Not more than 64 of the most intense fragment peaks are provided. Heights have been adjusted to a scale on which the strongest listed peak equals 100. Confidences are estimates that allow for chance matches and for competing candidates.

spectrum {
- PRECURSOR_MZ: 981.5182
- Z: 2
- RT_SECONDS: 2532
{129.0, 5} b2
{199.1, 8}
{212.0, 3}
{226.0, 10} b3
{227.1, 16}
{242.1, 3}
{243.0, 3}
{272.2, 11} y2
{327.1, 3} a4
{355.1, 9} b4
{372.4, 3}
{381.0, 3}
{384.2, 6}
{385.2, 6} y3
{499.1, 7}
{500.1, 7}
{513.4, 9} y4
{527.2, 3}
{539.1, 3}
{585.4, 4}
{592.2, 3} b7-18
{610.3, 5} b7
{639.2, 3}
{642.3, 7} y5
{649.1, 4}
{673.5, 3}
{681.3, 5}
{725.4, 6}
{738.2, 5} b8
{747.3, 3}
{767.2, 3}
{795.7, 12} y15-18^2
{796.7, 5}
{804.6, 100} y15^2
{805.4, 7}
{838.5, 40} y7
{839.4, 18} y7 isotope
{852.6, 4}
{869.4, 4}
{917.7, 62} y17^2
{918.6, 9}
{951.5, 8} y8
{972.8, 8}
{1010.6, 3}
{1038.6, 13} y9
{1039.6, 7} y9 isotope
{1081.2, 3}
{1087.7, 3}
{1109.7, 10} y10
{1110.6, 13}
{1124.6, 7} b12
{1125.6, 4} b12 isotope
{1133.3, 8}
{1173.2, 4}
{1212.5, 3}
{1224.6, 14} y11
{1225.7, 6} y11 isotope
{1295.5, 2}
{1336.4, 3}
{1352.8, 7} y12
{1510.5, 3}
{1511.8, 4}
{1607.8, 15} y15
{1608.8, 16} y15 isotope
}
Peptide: GAPEPGTQDASIPVEKLPR
Match confidence: confident, 99%
Lower-ranked matches: none in contention
Mods: none
Theoretical neutral mass: 1961.0218 Da
Share of listed intensity explained: 70%
Cleavages seen: 13 of 18
Organism: Homo sapiens
Precursor neutral mass: 1961.022 Da
Order not shown by the fragments: G1-A2, P5-T7, P13-V14, P18-R19

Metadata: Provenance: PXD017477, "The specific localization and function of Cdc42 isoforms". Species: Homo sapiens. The peptides come from proteins digested with trypsin. Spectra were acquired by HCD fragmentation; the instrument was Orbitrap Fusion. Fragment m/z values are accurate only to about 0.5.